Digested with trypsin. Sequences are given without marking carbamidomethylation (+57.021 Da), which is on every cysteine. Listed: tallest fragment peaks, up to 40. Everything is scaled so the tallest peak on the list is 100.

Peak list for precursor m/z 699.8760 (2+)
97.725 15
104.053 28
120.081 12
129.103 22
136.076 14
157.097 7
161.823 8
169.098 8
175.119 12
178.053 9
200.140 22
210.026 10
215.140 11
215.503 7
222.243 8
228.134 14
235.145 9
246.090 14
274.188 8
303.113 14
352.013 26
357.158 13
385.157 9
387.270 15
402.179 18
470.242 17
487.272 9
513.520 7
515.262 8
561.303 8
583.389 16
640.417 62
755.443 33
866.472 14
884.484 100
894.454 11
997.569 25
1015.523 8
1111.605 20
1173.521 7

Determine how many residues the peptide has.
13 residues in total.

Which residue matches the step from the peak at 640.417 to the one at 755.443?
The gap comes to 115.026. The residue that fits is aspartate (D), residue mass 115.027.

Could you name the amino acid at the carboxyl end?
Arginine [R].

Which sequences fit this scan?
VGMNIEDGPVLVR
ID confidence: confident, 99%

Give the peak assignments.
104.05 imm. M | 129.10 a2 | 157.10 b2 | 175.12 y1 | 200.14 NI-28 internal | 228.13 NI internal | 246.09 MN internal | 274.19 y2 | 303.11 GMN internal | 385.16 b4-17 | 387.27 y3 | 402.18 b4 | 487.27 a5 | 515.26 b5 | 583.39 y5 | 640.42 y6 | 755.44 y7 | 866.47 y8-18 | 884.48 y8 | 997.57 y9 | 1111.61 y10

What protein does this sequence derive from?
Quinone oxidoreductase (AS572_09500, A0AAP8CPF2), residues 160 to 172; number of other genes with the same peptide: 9.